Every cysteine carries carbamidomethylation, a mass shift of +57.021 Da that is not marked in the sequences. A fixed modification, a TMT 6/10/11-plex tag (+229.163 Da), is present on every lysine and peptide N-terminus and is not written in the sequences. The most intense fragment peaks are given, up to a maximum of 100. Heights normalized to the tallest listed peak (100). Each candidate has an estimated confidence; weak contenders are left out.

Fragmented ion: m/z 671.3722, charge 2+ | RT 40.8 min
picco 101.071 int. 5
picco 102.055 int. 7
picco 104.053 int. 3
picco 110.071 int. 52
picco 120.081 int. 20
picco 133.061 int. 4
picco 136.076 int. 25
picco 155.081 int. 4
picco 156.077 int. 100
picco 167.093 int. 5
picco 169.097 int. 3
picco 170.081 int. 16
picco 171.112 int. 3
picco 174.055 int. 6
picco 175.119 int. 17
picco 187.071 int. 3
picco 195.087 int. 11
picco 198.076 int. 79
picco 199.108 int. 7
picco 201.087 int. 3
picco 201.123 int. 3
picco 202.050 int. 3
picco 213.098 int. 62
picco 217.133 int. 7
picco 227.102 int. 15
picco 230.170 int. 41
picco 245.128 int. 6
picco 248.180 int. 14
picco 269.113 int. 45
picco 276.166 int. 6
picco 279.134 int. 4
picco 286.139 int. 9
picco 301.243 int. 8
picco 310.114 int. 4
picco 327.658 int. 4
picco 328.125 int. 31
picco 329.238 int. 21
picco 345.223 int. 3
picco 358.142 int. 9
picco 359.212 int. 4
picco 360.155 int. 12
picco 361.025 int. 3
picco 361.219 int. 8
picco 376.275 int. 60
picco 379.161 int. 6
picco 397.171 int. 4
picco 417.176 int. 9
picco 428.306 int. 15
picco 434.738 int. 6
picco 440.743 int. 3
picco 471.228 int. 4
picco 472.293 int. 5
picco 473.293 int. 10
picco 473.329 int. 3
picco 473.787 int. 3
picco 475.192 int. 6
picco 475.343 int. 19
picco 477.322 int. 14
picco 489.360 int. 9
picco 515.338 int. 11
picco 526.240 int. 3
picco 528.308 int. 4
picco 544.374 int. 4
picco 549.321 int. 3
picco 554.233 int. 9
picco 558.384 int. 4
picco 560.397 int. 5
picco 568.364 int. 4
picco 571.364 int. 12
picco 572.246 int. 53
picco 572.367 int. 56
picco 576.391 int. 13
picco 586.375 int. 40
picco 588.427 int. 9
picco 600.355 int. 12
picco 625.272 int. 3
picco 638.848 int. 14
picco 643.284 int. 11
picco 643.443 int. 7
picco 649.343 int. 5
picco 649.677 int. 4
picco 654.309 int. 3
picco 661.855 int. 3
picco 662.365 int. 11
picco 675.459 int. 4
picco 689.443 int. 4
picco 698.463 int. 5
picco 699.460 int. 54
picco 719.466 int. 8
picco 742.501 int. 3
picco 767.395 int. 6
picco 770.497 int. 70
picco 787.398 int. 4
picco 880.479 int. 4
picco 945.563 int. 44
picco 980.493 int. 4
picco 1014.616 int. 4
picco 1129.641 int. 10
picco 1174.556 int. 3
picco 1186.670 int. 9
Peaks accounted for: y1 +H at 156.077; y2 +G at 213.098; y3 +D at 328.125; y4 +F at 475.192; y5 +P at 572.246; y6 +A at 643.284; b1 +V at 329.238; b2 +V at 428.306; b3 +S at 515.338; b4 +A at 586.375; b5 +I at 699.460; b6 +A at 770.497; b8 +PF at 1014.616; b9 +D at 1129.641; b10 +G at 1186.670; y2-H2O at 195.087; y3-H2O at 310.114; y5-H2O at 554.233; y6-H2O at 625.272; b4-H2O at 568.364; a1 at 301.243; a4 at 558.384; a6 at 742.501; p-H2O^2 at 662.365; AP internal at 169.097; PF-CO internal at 217.133; PF internal at 245.128; PFD internal at 360.155; PFDG internal at 417.176; immonium H at 110.071; immonium F at 120.081; cleaved tag at 230.170
Peptide call: VVSAIAPFDGH 99%
Backbone bonds with an ion: 10 of 10; Organism: Oceanidesulfovibrio marinus; Precursor neutral mass: 1340.730 Da; Peptide ends: one end was not made by the enzyme; Residues the ladder does not order: none

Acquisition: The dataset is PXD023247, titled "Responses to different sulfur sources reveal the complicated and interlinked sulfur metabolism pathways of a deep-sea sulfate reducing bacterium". Species: Oceanidesulfovibrio marinus. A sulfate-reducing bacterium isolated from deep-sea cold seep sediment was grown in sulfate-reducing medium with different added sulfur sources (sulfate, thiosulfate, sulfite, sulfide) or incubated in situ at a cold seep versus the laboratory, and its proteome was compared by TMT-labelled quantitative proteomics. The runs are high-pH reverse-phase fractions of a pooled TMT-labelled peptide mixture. Sample details: run type: fraction series; strain: CS1; material: cells. Proteolytic enzyme: trypsin. The mass spectrometer used was Q Exactive Plus, with HCD as the fragmentation method.